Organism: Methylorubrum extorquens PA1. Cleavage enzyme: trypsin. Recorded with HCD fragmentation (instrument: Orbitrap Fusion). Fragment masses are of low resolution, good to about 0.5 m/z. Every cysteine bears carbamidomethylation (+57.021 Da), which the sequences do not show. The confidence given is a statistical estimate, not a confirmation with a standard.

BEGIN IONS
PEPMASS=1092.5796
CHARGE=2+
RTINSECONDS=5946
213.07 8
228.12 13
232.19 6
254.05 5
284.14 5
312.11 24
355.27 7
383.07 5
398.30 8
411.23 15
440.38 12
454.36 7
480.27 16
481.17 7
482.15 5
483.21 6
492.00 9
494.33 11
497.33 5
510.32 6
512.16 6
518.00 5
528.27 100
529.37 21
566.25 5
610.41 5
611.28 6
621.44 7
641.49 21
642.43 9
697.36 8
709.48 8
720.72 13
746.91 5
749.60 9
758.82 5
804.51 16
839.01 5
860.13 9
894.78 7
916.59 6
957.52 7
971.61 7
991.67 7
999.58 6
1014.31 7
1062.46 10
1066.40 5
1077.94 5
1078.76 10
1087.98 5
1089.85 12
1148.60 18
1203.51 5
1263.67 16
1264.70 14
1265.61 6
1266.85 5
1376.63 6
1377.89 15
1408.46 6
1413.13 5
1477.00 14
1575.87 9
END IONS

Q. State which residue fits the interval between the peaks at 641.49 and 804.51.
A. The gap amounts to 163.02; the matching residue is tyrosine (Y) at residue mass 163.06.

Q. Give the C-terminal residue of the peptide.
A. R, that is, arginine.

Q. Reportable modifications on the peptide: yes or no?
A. No, there is none to report.

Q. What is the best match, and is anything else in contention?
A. LNAPDVVVLDASWYLPAQGR - confident, 99%

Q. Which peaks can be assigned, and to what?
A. 232.19 = y2+, 528.27 = y5+, 641.49 = y6+, 804.51 = y7+, 1148.60 = y10+, 1263.67 = y11+, 1376.63 = y12+, 228.12 = b2+, 610.41 = b6+, 709.48 = b7+, 510.32 = y5-H2O+, 494.33 = b5-NH3+, 483.21 = a5+, 529.37 = y5+ 13C, 642.43 = y6+ 13C, 1264.70 = y11+ 13C

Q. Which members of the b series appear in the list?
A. b2, b6 and b7.